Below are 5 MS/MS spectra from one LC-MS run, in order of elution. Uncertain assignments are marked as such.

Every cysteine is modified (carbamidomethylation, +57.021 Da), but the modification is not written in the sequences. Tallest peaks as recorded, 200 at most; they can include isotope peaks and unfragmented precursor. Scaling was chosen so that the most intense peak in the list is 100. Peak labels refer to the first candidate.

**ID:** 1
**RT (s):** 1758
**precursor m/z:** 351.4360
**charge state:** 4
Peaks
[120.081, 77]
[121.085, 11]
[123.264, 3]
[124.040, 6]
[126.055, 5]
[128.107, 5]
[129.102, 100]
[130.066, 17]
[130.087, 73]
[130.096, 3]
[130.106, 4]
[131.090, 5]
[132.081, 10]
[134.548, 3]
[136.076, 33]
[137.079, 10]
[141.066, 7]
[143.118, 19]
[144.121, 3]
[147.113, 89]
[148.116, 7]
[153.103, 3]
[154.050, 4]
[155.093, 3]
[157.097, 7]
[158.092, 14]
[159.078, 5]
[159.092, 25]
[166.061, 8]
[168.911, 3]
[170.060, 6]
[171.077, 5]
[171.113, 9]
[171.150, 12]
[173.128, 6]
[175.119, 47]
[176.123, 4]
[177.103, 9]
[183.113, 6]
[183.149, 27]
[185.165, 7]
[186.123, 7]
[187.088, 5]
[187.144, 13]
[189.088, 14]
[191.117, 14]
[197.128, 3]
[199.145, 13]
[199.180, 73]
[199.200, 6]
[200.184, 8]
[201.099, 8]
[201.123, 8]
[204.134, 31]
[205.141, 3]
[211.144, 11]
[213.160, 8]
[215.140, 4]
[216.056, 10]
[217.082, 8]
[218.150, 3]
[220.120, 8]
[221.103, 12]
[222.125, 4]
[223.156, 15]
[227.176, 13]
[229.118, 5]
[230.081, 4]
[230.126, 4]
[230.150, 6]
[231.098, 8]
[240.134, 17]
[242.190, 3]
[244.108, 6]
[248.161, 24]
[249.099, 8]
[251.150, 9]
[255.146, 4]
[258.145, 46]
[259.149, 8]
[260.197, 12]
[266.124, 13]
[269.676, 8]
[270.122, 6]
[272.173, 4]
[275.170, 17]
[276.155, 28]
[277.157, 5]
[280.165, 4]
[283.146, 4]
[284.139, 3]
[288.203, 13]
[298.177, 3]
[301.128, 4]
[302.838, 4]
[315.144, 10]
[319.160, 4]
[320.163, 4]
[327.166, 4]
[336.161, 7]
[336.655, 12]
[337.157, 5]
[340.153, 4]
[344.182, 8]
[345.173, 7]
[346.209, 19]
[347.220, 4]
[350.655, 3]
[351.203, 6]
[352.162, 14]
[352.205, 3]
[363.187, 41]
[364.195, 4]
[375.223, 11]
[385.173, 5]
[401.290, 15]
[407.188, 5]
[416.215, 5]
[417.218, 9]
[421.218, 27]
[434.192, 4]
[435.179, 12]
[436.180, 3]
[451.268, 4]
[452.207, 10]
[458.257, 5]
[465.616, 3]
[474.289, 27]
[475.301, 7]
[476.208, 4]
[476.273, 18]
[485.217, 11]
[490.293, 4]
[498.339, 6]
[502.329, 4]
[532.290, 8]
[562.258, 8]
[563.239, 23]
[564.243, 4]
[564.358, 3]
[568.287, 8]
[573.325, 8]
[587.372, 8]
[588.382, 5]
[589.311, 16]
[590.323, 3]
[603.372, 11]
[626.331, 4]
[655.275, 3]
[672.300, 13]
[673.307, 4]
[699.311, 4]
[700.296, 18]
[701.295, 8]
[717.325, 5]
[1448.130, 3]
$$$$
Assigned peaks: 147.113 y1, 276.155 y2, 363.187 y3, 476.273 y4, 573.325 y5, 315.144 b2, 452.207 b3, 717.325 b5, 129.102 y1-H2O, 130.087 y1-NH3, 258.145 y2-H2O, 130.066 y2-NH3(2+), 345.173 y3-H2O, 458.257 y4-H2O, 230.126 y4-NH3(2+), 434.192 b3-H2O, 435.179 b3-NH3, 562.258 b4-H2O, 563.239 b4-NH3, 699.311 b5-H2O, 700.296 b5-NH3, 407.188 b6-NH3(2+), 280.165 internal PLS-H2O, 298.177 internal PLS, 159.092 immonium W, 131.090 y1-NH3+i, 148.116 y1+i, 259.149 y2-H2O+i, 277.157 y2+i, 436.180 b3-NH3+i, 564.243 b4-NH3+i, 701.295 b5-NH3+i
Putative peptide: QWHQHIPLSEK [almost certain]
Bonds covered: 8 of 10
Likely interfering peptide: LGWAAGK (2+), giving 171.113 b2, 204.134 y2, 275.170 y3, 346.209 y4, 532.290 y5, 589.311 y6

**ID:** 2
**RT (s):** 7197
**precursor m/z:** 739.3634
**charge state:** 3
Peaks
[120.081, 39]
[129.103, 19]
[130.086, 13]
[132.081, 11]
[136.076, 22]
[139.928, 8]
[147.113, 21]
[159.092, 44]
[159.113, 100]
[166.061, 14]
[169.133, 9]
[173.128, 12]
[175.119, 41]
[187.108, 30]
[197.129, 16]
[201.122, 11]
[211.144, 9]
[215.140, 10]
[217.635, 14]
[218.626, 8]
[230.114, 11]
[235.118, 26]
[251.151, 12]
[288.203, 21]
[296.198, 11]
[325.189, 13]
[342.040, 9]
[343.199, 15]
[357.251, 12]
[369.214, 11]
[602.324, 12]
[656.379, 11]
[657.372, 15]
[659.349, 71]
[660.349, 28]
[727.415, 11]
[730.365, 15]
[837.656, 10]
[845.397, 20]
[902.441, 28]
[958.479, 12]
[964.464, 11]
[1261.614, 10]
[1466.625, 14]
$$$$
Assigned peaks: 175.119 y1, 288.203 y2, 602.324 y5, 659.349 y6, 902.441 y8, 1466.625 y13, 187.108 b2, 369.214 b4-H2O, 159.113 a2, 173.128 internal LS-CO, 201.122 internal LS, 251.151 internal LH, 159.092 immonium W, 660.349 y6+i
Putative peptide: SVLSILHTESSCGWGGQEIR [highly likely]
Bonds covered: 7 of 19

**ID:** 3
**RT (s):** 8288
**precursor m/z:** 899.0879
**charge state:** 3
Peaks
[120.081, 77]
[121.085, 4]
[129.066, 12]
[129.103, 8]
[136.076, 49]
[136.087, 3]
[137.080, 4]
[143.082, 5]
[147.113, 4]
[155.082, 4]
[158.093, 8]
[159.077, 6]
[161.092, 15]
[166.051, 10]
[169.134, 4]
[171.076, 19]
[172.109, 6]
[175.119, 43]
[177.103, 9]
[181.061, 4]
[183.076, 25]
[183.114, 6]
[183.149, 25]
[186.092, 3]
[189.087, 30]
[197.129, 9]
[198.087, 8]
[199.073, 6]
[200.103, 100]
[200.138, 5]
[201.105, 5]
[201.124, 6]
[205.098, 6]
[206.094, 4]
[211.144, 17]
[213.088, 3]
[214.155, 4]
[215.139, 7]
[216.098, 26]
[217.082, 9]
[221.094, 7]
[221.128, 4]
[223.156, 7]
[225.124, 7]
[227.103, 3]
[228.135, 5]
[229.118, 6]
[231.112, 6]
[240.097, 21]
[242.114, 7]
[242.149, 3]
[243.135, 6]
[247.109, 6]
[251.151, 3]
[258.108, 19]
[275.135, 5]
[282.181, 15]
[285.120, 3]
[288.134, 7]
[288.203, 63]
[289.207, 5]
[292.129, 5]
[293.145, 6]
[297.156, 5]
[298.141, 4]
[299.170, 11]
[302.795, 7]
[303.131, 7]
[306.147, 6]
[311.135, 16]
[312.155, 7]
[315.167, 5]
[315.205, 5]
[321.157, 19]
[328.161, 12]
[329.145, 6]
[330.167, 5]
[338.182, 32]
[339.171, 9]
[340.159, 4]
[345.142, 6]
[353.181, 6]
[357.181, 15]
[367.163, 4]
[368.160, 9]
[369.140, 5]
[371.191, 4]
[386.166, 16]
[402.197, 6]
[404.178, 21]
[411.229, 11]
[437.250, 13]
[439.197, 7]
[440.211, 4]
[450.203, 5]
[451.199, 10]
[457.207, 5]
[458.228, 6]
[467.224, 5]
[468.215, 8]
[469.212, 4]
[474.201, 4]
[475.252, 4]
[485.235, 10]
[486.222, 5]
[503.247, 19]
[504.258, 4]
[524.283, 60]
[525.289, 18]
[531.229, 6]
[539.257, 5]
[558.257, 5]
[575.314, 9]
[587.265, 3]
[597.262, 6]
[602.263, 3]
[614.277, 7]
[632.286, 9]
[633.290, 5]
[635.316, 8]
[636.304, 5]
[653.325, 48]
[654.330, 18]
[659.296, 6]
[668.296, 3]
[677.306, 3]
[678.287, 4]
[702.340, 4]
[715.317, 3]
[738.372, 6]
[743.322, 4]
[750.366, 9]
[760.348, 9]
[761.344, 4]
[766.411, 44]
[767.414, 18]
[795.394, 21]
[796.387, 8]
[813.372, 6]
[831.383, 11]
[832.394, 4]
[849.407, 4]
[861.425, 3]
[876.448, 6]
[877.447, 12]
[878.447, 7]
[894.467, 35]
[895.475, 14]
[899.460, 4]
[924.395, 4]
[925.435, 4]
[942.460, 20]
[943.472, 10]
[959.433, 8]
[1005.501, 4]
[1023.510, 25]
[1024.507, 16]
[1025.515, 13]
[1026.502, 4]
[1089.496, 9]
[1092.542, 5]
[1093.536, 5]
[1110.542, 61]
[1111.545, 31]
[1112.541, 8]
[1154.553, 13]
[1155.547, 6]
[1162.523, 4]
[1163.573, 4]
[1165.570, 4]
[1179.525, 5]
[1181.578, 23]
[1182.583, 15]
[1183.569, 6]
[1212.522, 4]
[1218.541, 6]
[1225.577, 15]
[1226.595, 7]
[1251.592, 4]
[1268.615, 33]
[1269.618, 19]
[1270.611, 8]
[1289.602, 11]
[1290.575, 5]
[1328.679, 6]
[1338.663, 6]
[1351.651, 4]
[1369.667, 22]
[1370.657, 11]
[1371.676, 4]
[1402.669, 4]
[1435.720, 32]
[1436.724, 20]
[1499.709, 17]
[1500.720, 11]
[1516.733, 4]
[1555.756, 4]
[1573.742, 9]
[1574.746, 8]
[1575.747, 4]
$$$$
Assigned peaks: 175.119 y1, 338.182 y2, 437.250 y3, 524.283 y4, 653.325 y5, 766.411 y6, 894.467 y7, 1023.510 y8, 1110.542 y9, 1181.578 y10, 1268.615 y11, 1369.667 y12, 1516.733 y13, 1573.742 y14, 189.087 b2, 404.178 b4, 503.247 b5, 632.286 b6, 760.348 b7, 831.383 b8, 959.433 b9, 1179.525 b11, 158.093 y1-NH3, 321.157 y2-NH3, 635.316 y5-H2O, 636.304 y5-NH3, 877.447 y7-NH3, 1005.501 y8-H2O, 1092.542 y9-H2O, 1163.573 y10-H2O, 1251.592 y11-NH3, 1351.651 y12-H2O, 1499.709 y13-NH3, 171.076 b2-H2O, 258.108 b3-H2O, 386.166 b4-H2O, 485.235 b5-H2O, 486.222 b5-NH3, 614.277 b6-H2O, 743.322 b7-NH3, 813.372 b8-H2O, 161.092 a2, 475.252 a5, 159.077 internal SA, 172.109 internal QA-CO, 177.103 internal GF-CO, 198.087 internal SQ-H2O, 199.073 internal SE-H2O, 200.103 internal QA, 200.138 internal QV-CO, 201.124 internal VE-CO, 205.098 internal GF, 214.155 internal QL-CO, 215.139 internal LE-CO, 216.098 internal SQ, 217.082 internal SE, 221.094 internal YG, 225.124 internal LE-H2O, 228.135 internal QV, 229.118 internal VE, 242.149 internal QL, 243.135 internal LE, 285.120 internal SSQ-H2O, 288.134 internal GFT-H2O, 292.129 internal QY, 297.156 internal SQV-H2O, 303.131 internal SSQ, 306.147 internal GFT, 311.135 internal EQA-H2O, 312.155 internal LES-H2O, 315.167 internal SQV, 328.161 internal QAQ, 329.145 internal EQA, 330.167 internal LES, 345.142 internal SEQ, 353.181 internal EQL-H2O, 368.160 internal YGF, 371.191 internal EQL, 402.197 internal SSQV, 457.207 internal EQAQ, 458.228 internal SEQL, 120.081 immonium F, 136.076 immonium Y, 121.085 immonium F+i, 137.080 immonium Y+i, 201.105 internal QA+i, 525.289 y4+i, 633.290 b6+i, 654.330 y5+i, 767.414 y6+i, 832.394 b8+i, 878.447 y7-NH3+i, 895.475 y7+i, 1024.507 y8+i, 1025.515 y8+2i, 1093.536 y9-H2O+i, 1111.545 y9+i, 1112.541 y9+2i, 1182.583 y10+i, 1269.618 y11+i, 1270.611 y11+2i, 1500.720 y13-NH3+i, 1574.746 y14+i, 1575.747 y14+2i
Putative peptide: TSSQVEQAQYGFTSASEQLESVYR [almost certain]
Bonds covered: 21 of 23

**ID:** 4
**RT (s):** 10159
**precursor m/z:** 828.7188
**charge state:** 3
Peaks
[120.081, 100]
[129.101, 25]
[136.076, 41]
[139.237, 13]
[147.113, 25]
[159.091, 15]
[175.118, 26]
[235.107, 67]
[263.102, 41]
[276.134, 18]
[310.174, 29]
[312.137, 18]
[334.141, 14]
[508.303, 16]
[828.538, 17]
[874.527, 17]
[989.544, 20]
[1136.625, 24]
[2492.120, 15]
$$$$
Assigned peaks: 147.113 y1, 310.174 y2, 263.102 b2, 334.141 b3, 129.101 y1-H2O, 235.107 a2, 276.134 internal GFA, 120.081 immonium F, 136.076 immonium Y
Putative peptide: DFAQYPMTFVENDDIGFAIYK [about even]

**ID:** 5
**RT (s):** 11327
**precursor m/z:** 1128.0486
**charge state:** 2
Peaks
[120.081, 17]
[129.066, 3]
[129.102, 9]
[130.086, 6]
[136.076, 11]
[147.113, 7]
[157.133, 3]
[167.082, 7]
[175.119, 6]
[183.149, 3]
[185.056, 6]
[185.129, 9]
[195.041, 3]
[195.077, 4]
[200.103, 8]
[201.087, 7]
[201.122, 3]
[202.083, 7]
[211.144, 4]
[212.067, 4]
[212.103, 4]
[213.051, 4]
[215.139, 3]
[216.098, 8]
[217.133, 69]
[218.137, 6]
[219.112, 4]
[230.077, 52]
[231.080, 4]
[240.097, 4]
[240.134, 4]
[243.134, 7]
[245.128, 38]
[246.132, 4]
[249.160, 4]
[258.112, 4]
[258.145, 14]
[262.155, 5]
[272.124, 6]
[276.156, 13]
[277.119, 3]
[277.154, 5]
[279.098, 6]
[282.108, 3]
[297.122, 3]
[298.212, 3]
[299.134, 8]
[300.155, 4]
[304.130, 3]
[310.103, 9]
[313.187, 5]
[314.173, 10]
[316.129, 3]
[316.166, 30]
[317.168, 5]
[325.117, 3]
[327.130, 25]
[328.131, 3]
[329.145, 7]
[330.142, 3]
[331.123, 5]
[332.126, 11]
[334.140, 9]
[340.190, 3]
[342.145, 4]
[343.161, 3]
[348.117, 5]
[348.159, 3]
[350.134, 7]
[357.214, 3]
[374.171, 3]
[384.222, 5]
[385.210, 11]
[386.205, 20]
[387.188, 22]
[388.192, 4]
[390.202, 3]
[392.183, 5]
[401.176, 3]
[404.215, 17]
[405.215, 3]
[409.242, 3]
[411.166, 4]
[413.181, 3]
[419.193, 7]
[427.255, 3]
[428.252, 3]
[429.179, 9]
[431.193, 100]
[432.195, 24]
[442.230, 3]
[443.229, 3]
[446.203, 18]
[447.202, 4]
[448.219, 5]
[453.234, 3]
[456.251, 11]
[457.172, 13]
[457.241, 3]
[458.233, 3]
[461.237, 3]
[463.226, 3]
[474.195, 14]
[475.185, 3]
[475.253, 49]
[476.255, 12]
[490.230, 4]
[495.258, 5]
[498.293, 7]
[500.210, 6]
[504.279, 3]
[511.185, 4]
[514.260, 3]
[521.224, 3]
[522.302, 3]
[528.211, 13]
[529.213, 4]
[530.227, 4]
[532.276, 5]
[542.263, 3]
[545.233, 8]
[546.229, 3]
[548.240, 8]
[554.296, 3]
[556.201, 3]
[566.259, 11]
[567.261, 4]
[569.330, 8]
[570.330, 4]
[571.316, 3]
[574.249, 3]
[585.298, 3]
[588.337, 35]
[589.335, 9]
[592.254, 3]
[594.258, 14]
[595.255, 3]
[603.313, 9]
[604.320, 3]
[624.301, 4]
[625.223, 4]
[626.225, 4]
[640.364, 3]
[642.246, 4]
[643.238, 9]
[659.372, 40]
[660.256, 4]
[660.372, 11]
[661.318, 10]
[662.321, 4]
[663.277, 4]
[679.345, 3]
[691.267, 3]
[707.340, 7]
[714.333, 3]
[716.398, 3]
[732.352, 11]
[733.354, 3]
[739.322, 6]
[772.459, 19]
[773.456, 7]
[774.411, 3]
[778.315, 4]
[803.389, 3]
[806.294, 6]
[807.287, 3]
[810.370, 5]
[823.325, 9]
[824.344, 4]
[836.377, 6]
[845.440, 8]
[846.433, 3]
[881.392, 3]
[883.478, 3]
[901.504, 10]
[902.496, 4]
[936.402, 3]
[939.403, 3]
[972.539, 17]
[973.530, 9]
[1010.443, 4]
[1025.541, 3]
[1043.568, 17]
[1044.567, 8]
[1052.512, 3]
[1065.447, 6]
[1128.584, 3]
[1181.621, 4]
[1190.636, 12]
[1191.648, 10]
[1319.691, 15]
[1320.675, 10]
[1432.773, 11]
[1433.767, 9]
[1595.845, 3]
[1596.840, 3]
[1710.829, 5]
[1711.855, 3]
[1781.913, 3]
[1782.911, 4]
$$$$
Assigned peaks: 147.113 y1, 276.156 y2, 404.215 y3, 475.253 y4, 588.337 y5, 659.372 y6, 772.459 y7, 901.504 y8, 972.539 y9, 1043.568 y10, 1190.636 y11, 1319.691 y12, 1432.773 y13, 1595.845 y14, 1710.829 y15, 1781.913 y16, 230.077 b2, 327.130 b3, 474.195 b4, 545.233 b5, 660.256 b6, 823.325 b7, 936.402 b8, 1065.447 b9, 129.102 y1-H2O, 130.086 y1-NH3, 258.145 y2-H2O, 386.205 y3-H2O, 387.188 y3-NH3, 457.241 y4-H2O, 458.233 y4-NH3, 571.316 y5-NH3, 883.478 y8-H2O, 212.067 b2-H2O, 213.051 b2-NH3, 310.103 b3-NH3, 457.172 b4-NH3, 528.211 b5-NH3, 642.246 b6-H2O, 643.238 b6-NH3, 806.294 b7-NH3, 202.083 a2, 299.134 a3, 446.203 a4, 157.133 internal IA-CO, 185.129 internal IA, 200.103 internal AQ, 201.087 internal AE, 212.103 internal NP, 215.139 internal LE-CO, 217.133 internal PF-CO, 219.112 internal FA, 243.134 internal LE, 245.128 internal PF, 249.160 internal YL-CO, 272.124 internal AAE, 277.119 internal EF, 277.154 internal YL, 279.098 internal DY, 298.212 internal IAL, 313.187 internal LAQ, 314.173 internal AEI, 316.166 internal PFA, 329.145 internal AQE, 334.140 internal FAD, 350.134 internal ADY, 384.222 internal ALAQ, 385.210 internal AAEI, 390.202 internal LEF, 392.183 internal DYL, 419.193 internal EFAA, 427.255 internal EIAL, 431.193 internal PFAD, 442.230 internal LAQE, 461.237 internal LEFA, 521.224 internal DYLE, 594.258 internal PFADY, 707.340 internal PFADYL, 120.081 immonium F, 136.076 immonium Y, 218.137 internal PF-CO+i, 231.080 b2+i, 246.132 internal PF+i, 317.168 internal PFA+i, 328.131 b3+i, 388.192 y3-NH3+i, 405.215 y3+i, 432.195 internal PFAD+i, 476.255 y4+i, 529.213 b5-NH3+i, 589.335 y5+i, 660.372 y6+i, 773.456 y7+i, 1044.567 y10+i, 1191.648 y11+i, 1433.767 y13+i, 1596.840 y14+i, 1782.911 y16+i
Putative peptide: DNPFADYLEFAAEIALAQEK [almost certain]
Bonds covered: 18 of 19

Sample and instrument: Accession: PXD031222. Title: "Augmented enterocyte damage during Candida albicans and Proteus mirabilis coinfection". Species listed for the study: Candida albicans and Proteus mirabilis HI4320. Conditions of this sample: strain: HI4320; medium: KBM cell culture medium; treatment: none (unconditioned medium); time: 5 h. Digestion was done with trypsin. Instrument: Q Exactive HF.